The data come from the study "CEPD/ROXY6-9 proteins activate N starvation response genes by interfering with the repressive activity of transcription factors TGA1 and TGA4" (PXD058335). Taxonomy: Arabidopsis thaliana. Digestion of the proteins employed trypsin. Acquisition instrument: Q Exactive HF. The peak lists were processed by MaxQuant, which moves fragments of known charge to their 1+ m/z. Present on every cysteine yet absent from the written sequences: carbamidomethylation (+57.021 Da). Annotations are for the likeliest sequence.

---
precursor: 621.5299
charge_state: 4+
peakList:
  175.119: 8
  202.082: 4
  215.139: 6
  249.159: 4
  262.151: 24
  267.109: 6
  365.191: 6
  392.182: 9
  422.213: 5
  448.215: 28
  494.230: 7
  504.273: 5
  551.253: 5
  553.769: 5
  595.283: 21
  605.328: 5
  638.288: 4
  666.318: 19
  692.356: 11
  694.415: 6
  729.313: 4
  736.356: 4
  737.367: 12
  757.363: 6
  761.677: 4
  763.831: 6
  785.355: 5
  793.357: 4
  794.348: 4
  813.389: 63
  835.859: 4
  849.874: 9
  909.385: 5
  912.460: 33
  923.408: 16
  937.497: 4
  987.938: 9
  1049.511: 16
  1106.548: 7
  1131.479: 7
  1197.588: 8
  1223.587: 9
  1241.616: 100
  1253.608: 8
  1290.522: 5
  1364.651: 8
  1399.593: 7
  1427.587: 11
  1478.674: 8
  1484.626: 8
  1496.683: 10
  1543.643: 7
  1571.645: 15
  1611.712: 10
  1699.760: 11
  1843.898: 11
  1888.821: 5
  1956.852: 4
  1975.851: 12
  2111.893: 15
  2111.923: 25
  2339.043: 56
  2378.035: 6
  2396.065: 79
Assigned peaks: [(175.119, "y1"), (262.151, "y2"), (448.215, "y4"), (595.283, "y5"), (666.318, "y6"), (813.389, "y7"), (912.460, "y8"), (1049.511, "y9"), (1106.548, "y10"), (553.769, "y10++"), (1253.608, "y11"), (1496.683, "y13"), (1611.712, "y14"), (849.874, "y15++"), (923.408, "y16++"), (987.938, "y17++"), (2111.923, "y18"), (2339.043, "y21"), (2396.065, "y22"), (202.082, "b3"), (638.288, "b7"), (785.355, "b8"), (1571.645, "b15"), (835.859, "b16++"), (909.385, "b17++"), (1888.821, "b18"), (1364.651, "y12-NH3"), (1478.674, "y13-H2O"), (1956.852, "y17-H2O"), (2378.035, "y22-H2O"), (757.363, "a8"), (1543.643, "a15"), (267.109, "HE internal"), (365.191, "GGIH internal")]
Likeliest peptide: SGGGIHEFSDS(+27.99)QFGHVFAFGESR
Conf.: leaning
Not ruled out: SGGGIHEFS(+27.99)DSQFGHVFAFGESR [doubtful]
The doubt is over which residue is modified.
Observed mass: 2482.090 Da